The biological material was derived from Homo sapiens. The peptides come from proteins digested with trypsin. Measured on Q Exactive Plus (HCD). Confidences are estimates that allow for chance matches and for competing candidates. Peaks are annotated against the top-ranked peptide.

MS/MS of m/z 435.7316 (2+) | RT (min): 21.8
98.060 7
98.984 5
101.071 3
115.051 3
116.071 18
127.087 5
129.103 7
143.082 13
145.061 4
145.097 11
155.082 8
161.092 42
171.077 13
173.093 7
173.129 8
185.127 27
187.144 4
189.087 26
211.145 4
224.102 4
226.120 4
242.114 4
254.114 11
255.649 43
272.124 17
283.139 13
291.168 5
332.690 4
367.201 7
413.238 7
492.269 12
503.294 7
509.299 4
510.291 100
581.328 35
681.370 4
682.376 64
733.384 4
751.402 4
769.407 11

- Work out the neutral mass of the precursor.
  In daltons, 869.449, from (m/z − 1.00728) × 2.

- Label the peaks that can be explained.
  185.127 -> y1 +R(+10) | 413.238 -> y3 +LD | 510.291 -> y4 +P | 255.649 -> y4++ | 581.328 -> y5 +A | 291.168 -> y5++ | 682.376 -> y6 +T | 769.407 -> y7 +S | 189.087 -> b2 +TS | 332.690 -> y6-H2O++ | 751.402 -> y7-H2O | 171.077 -> b2-H2O | 272.124 -> b3-H2O | 161.092 -> a2 | 145.097 -> internal-TA-CO | 155.082 -> internal-TA-H2O | 173.093 -> internal-TA | 211.145 -> internal-PL

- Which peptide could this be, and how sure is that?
  TSTAPLDR(+10)
Probability correct: 0.99

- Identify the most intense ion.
  m/z 510.291 is assigned as y4, that is, the last 4 residues (PLDR), charge 1+.